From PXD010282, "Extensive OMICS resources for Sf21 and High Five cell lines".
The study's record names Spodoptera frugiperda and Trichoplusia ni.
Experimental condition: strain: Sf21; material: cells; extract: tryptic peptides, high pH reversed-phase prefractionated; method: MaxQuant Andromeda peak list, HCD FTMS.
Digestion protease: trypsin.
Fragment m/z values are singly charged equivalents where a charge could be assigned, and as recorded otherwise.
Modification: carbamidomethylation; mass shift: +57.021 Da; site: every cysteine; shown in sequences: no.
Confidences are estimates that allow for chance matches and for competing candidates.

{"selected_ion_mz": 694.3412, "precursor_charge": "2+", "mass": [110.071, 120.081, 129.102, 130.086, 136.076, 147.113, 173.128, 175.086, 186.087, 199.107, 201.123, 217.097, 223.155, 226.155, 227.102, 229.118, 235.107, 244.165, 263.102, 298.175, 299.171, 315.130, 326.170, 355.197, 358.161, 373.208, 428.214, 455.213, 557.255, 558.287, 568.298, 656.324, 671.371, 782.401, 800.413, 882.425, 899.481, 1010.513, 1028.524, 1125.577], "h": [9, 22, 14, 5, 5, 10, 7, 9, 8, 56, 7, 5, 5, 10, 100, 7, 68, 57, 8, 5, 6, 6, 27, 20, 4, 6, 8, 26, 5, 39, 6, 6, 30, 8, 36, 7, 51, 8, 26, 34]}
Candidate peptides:
1. DFPEVEIGQEPK	high, 99%
Mods: none
Molecular formula: C62H94N14O22
Calculated monoisotopic mass: 1386.6667 Da
Mass error: +0.8 ppm
Backbone bonds with an ion: 9 of 11
Measured neutral mass: 1386.668 Da
Order not fixed by the main ion series: D1-F2, G8-Q9
Assignments: {"120.081": "imm(F)", "129.102": "y1-H2O", "130.086": "y1-NH3", "147.113": "y1", "186.087": "internal-GQ", "199.107": "internal-PE-CO", "201.123": "internal-EV-CO", "226.155": "y2-H2O", "227.102": "internal-PE", "229.118": "internal-EV", "235.107": "a2", "244.165": "y2", "263.102": "b2", "299.171": "internal-IGQ", "315.130": "internal-GQE", "326.170": "internal-PEV", "355.197": "y3-H2O", "358.161": "internal-EVE", "373.208": "y3", "428.214": "internal-EIGQ", "455.213": "internal-PEVE", "558.287": "y5", "568.298": "internal-PEVEI", "671.371": "y6", "782.401": "y7-H2O", "800.413": "y7", "899.481": "y8", "1010.513": "y9-H2O", "1028.524": "y9", "1125.577": "y10"}